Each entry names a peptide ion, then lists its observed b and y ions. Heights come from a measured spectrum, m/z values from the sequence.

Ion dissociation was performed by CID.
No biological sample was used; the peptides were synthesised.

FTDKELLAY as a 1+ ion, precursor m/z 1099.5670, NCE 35
364.1503;3 (b(3))
366.2024;1 (y(3))
479.2864;1 (y(4))
492.2453;8 (b(4))
608.3290;1 (y(5))
621.2878;20 (b(5))
734.3719;35 (b(6))
736.4240;9 (y(6))
847.4560;80 (b(7))
851.4509;4 (y(7))
918.4931;100 (b(8))
952.4986;1 (y(8))

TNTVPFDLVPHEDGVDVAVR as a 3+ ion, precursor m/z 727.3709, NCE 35
216.0979;13 (b(2))
274.1874;1 (y(2))
280.1635;1 (y(5)²⁺)
317.1456;30 (b(3))
345.2245;2 (y(3))
415.7220;1 (y(8)²⁺)
416.2140;64 (b(4))
444.2929;18 (y(4))
480.2433;1 (y(9)²⁺)
513.2667;2 (b(5))
548.7727;7 (y(10)²⁺)
559.3198;2 (y(5))
597.2991;100 (y(11)²⁺)
611.3168;2 (b(11)²⁺)
646.8333;28 (y(12)²⁺)
658.3882;5 (y(6))
660.3351;8 (b(6))
675.8381;9 (b(12)²⁺)
703.3754;18 (y(13)²⁺)
733.3515;1 (b(13)²⁺)
760.8888;20 (y(14)²⁺)
775.3621;4 (b(7))
811.3965;2 (b(15)²⁺)
830.4366;6 (y(8))
834.4230;10 (y(15)²⁺)
868.9099;5 (b(16)²⁺)
888.4462;11 (b(8))
953.9627;3 (b(18)²⁺)
959.4792;6 (y(9))
987.5146;10 (b(9))
1084.5674;1 (b(10))
1096.5382;2 (y(10))
1193.5909;46 (y(11))
1221.6262;1 (b(11))
1292.6593;2 (y(12))
1405.7434;1 (y(13))
1522.7173;1 (b(14))
1621.7856;1 (b(15))

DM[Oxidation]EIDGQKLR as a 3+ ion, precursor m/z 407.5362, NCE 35
175.1190;1 (y(1))
208.6526;1 (y(3)²⁺)
263.0696;11 (b(2))
272.6819;1 (y(4)²⁺)
288.2030;2 (y(2))
301.1927;26 (y(5)²⁺)
358.7061;13 (y(6)²⁺)
392.1122;4 (b(3))
415.2481;30 (y(7)²⁺)
416.2980;5 (y(3))
479.7694;100 (y(8)²⁺)
505.1963;2 (b(4))
523.7448;1 (b(9)²⁺)
544.3566;1 (y(4))
553.2872;1 (y(9)²⁺)
601.3780;1 (y(5))
620.2232;4 (b(5))
677.2447;1 (b(6))
716.4050;2 (y(6))
805.3033;1 (b(7))
829.4890;1 (y(7))
933.3982;1 (b(8))
958.5316;1 (y(8))

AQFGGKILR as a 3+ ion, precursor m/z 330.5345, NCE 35
144.6051;1 (y(2)²⁺)
175.1190;1 (y(1))
200.1030;13 (b(2))
201.1472;3 (y(3)²⁺)
265.1947;1 (y(4)²⁺)
288.2030;2 (y(2))
293.7054;1 (y(5)²⁺)
295.1583;1 (b(6)²⁺)
322.2161;9 (y(6)²⁺)
347.1714;1 (b(3))
351.7003;1 (b(7)²⁺)
395.7503;100 (y(7)²⁺)
401.2871;2 (y(3))
404.1928;1 (b(4))
408.2423;1 (b(8)²⁺)
459.7796;9 (y(8)²⁺)
529.3820;1 (y(4))
586.4035;1 (y(5))
589.3093;1 (b(6))
643.4250;1 (y(6))
702.3933;1 (b(7))

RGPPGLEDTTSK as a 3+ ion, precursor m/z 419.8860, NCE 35
147.1128;1 (y(1))
156.0949;1 (b(3)²⁺)
168.0999;1 (y(3)²⁺)
204.6213;2 (b(4)²⁺)
214.1299;3 (b(2))
218.6237;1 (y(4)²⁺)
233.1321;4 (b(5)²⁺)
234.1448;6 (y(2))
276.1372;15 (y(5)²⁺)
289.6741;81 (b(6)²⁺)
311.1826;5 (b(3))
335.1925;7 (y(3))
340.6585;33 (y(6)²⁺)
354.1954;51 (b(7)²⁺)
397.2005;23 (y(7)²⁺)
408.2354;25 (b(4))
411.7089;14 (b(8)²⁺)
436.2402;10 (y(4))
462.2327;9 (b(9)²⁺)
465.2568;100 (b(5))
474.2376;1 (y(9)²⁺)
512.7565;3 (b(10)²⁺)
522.7640;3 (y(10)²⁺)
551.2672;63 (y(5))
551.2748;63 (y(11)²⁺)
556.2725;2 (b(11)²⁺)
578.3409;47 (b(6))
680.3098;77 (y(6))
707.3835;3 (b(7))
793.3938;2 (y(7))
822.4105;1 (b(8))
850.4153;3 (y(8))
947.4680;1 (y(9))
1024.5059;1 (b(10))